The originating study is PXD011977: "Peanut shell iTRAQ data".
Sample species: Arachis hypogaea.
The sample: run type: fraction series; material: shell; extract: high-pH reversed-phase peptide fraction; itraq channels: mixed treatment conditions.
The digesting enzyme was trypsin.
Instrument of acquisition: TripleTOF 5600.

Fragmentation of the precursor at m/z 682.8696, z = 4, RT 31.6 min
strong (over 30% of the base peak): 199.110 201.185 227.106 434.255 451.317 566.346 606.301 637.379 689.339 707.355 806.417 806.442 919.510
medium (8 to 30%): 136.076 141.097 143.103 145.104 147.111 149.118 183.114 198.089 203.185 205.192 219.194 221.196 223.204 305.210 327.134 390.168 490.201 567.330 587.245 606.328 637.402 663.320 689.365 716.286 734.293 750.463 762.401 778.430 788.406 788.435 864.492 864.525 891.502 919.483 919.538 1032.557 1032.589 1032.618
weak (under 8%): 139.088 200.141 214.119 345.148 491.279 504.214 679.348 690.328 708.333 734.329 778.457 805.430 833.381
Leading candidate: (itraq8)-EGDTVLLPEYGGTEVNLADK(itraq8)
Confidence in the match: secure, 99%
Alternative assignments: none
Chemical formula: C106[13C]14H194N28[15N]2O41
Mass error: +2.4 ppm
Explained intensity: 55%
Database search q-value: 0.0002
Protein: Protein groES (Ahy_A10g047357, A0A445B2D9)
Protein positions: 62-81
Order taken from the database: P8-V15
Interpreted peaks:
m/z 451.317: y1
m/z 566.346: y2
m/z 637.379: y3
m/z 750.463: y4
m/z 864.525: y5
m/z 434.255: b1
m/z 491.279: b2
m/z 606.301: b3
m/z 707.355: b4
m/z 806.417: b5
m/z 919.510: b6
m/z 1032.589: b7
m/z 689.339: b4-H2O
m/z 788.406: b5-H2O
m/z 778.430: a5
m/z 214.119: int. VN
m/z 390.168: int. PEY
m/z 136.076: imm. Y
m/z 305.210: whole tag